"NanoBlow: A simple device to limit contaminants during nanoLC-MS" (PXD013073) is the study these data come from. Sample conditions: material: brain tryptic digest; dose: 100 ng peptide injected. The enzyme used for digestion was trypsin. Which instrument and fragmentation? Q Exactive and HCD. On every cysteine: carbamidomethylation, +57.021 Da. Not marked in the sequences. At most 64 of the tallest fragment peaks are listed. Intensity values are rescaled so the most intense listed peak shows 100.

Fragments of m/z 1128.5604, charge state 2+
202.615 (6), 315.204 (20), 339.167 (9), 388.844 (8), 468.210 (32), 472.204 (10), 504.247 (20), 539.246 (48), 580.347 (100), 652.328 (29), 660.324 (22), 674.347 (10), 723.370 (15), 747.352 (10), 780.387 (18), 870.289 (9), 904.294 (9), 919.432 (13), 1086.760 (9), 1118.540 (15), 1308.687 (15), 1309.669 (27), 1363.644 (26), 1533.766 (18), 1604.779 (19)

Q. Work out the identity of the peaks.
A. y6 660.324; y7 747.352; y9 919.432; y11 1118.540; y14 1363.644; y16 1533.766; y17 1604.779; b3 339.167; b4 468.210; b5 539.246; b6 652.328; b7 723.370; b8 780.387

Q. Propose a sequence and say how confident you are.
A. [-17.0265]-QVQEAIAGISSAAQATSPTDEAK
Estimated confidence: secure, 99%

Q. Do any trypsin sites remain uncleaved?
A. Zero.

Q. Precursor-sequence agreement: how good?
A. The m/z calculates to 1128.5531, so the error is +6.4 ppm.